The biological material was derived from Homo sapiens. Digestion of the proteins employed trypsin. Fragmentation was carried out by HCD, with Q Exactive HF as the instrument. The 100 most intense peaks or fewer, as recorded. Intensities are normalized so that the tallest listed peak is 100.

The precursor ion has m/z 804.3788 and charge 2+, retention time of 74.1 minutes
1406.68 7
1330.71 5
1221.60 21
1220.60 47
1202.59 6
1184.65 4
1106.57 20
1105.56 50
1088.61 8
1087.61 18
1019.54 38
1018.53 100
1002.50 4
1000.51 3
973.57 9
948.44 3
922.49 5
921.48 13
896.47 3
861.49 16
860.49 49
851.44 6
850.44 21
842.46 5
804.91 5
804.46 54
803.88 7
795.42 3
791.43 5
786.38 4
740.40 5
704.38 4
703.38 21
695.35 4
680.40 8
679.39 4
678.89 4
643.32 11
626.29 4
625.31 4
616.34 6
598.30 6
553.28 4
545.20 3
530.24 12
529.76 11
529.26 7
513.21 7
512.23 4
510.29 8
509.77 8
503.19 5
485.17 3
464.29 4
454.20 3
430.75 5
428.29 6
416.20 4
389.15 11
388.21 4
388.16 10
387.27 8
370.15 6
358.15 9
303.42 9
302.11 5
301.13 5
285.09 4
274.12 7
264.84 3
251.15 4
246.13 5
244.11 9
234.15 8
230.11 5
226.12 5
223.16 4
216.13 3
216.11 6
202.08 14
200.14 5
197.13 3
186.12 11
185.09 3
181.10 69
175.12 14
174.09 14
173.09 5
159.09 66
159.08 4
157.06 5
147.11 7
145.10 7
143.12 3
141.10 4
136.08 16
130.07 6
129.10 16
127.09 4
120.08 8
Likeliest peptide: NSWDSPAFSNDVIR 99%
Molecular formula: C70H102N20O24
Error: +3.4 ppm
Matched intensity: 49%
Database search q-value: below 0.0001
Protein: IQ motif and SEC7 domain-containing protein 1 (IQSEC1, Q6DN90)
Taxon: Homo sapiens
Explained peaks: y1 +R = 175.12, y3 +VI = 387.27, y5 +ND = 616.34, y6 +S = 703.38, y7 +F = 850.44, y8 +A = 921.48, y9 +P = 1018.53, y9^2 = 509.77, y10 +S = 1105.56, y10^2 = 553.28, y11 +D = 1220.60, y12 +W = 1406.68, b2 +NS = 202.08, b3 +W = 388.16, b4 +D = 503.19, y9-H2O = 1000.51, y11-H2O = 1202.59, b3-H2O = 370.15, b4-H2O = 485.17, a2 = 174.09, int SP = 185.09, int SW-CO = 246.13, int SW = 274.12, int WD = 302.11, int SWD = 389.15, F immonium = 120.08, W immonium = 159.09, y6+i = 704.38, y7+i = 851.44, y8+i = 922.49, y9+i = 1019.54, y10+i = 1106.57, y11+i = 1221.60